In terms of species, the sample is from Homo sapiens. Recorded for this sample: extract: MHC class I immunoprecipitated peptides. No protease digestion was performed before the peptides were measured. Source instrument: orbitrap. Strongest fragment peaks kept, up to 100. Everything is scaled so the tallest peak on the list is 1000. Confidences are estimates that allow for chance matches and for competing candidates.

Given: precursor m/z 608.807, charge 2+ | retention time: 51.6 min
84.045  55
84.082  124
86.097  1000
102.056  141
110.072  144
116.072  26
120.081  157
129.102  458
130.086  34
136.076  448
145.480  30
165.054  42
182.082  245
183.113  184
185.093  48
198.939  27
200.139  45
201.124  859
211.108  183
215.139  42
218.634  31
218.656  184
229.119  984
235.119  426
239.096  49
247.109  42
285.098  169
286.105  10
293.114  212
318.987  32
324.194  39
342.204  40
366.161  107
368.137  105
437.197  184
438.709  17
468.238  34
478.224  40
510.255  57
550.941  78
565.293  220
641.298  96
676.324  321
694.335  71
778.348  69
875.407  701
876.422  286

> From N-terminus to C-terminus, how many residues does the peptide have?
It has 10 residues.

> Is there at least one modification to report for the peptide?
None.

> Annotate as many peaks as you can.
86.097	imm. L/I
229.119	b2
201.124	a2
875.407	y7
136.076	imm. Y
235.119	PH internal
182.082	y1
565.293	PHMAK internal
293.114	y2-H2O
437.197	PHMA internal
211.108	b2-H2O
110.072	imm. H
102.056	a1
84.082	imm. K-NH3
366.161	PHM internal
641.298	y5
694.335	PHMAKE internal
778.348	y6
510.255	y4
84.045	imm. E-H2O
200.139	AK internal
342.204	b3
324.194	b3-H2O
468.238	HMAK internal

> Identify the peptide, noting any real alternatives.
{"EVIPHMAKEY": "99%"}

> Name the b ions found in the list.
b2 and b3.

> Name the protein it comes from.
UDP-glucose:glycoprotein glucosyltransferase 2 (UGGT2, Q9NYU1), residues 1276 to 1285.

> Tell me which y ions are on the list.
y1, y4, y5, y6 and y7.

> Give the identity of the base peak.
The ion imm. L/I gives the peak at m/z 86.097; it corresponds to the immonium ion of leucine or isoleucine.